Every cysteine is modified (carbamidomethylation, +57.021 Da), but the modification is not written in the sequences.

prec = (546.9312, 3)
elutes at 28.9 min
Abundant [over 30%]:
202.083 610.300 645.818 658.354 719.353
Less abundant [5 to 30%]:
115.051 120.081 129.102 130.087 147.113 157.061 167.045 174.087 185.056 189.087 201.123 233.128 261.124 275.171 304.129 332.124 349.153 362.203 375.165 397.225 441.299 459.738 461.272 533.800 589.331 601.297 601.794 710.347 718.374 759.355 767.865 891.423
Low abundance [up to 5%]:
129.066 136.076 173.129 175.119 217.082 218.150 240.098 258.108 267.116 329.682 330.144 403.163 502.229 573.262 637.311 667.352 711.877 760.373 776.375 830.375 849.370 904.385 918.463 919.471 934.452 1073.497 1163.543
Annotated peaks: 147.113 [y(1) +K] | 218.150 [y(2) +A] | 275.171 [y(3) +G] | 362.203 [y(4) +S] | 461.272 [y(5) +V] | 589.331 [y(6) +Q] | 718.374 [y(7) +E] | 934.452 [y(9) +SE] | 610.300 [y(11)++ +ER] | 645.818 [y(12)++ +A] | 719.353 [y(13)++ +F] | 776.375 [y(14)++ +N] | 202.083 [b(2) +SN] | 349.153 [b(3) +F] | 129.102 [y(1)-H2O] | 130.087 [y(1)-NH3] | 201.123 [y(2)-NH3] | 601.297 [y(11)-H2O++] | 637.311 [y(12)-NH3++] | 710.347 [y(13)-H2O++] | 767.865 [y(14)-NH3++] | 185.056 [b(2)-NH3] | 332.124 [b(3)-NH3] | 403.163 [b(4)-NH3] | 904.385 [b(8)-NH3] | 174.087 [a(2)] | 129.066 [internal-GA] | 189.087 [internal-SE-CO] | 217.082 [internal-SE] | 240.098 [internal-EQ-H2O] | 258.108 [internal-EQ] | 502.229 [internal-ERSE] | 120.081 [imm F]
Rank 1: SNFAERSEEQVSGAK (very high)
Mods: none | Calculated mass: 1637.7645 Da | Precursor mass error: +4.4 ppm | Protein match: 2-hydroxyacyl-CoA lyase 1 (HACL1, Q9UJ83) | Position in protein: 4-18 | Taxon: Homo sapiens | Precursor neutral mass: 1637.772 Da

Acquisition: Organism: Homo sapiens. The experiment used HCD for fragmentation.